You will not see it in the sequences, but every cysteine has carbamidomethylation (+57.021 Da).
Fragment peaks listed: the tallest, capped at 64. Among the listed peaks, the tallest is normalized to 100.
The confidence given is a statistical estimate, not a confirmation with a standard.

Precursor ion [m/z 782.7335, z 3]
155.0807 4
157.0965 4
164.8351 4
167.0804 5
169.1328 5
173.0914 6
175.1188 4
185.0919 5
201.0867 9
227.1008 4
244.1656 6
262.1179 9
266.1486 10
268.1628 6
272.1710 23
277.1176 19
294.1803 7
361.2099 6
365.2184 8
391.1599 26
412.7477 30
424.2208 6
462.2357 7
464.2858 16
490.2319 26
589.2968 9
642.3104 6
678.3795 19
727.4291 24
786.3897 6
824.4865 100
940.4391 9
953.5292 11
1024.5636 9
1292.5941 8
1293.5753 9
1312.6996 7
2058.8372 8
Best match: GGFEVVYPSVSAEAEPPVAVVDK (90%)
Elemental formula: C107H164N24O35; Matched intensity: 72%; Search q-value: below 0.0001; Organism: Pseudomonas aeruginosa; Observed mass: 2345.179 Da; Residues whose order the peaks leave open: G1-F3, Y7-E13, P17-V20, V21-K23
Assigned peaks:
361.21  y3
727.43  y7
824.49  y8
412.75  y8++
953.53  y9
1024.56  y10
262.12  b3
391.16  b4
490.23  b5
589.30  b6
462.24  a5
157.10  internal PS-CO
167.08  internal PS-H2O
173.09  internal AE-CO
185.09  internal PS
201.09  internal AE
227.10  internal EP
268.16  internal PVA
277.12  internal FE
294.18  internal PPV
365.22  internal PPVA
464.29  internal PPVAV

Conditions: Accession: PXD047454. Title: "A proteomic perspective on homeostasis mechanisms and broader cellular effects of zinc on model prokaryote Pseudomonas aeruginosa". Species sampled: Pseudomonas aeruginosa PAO1. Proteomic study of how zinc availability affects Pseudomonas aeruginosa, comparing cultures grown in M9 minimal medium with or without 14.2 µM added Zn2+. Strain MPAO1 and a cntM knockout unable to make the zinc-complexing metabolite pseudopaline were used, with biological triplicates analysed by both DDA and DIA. Sample conditions: material: cells; medium: M9 minimal medium; time: 16 h (mid-log phase). enzyme=trypsin. MS/MS acquired on Q Exactive.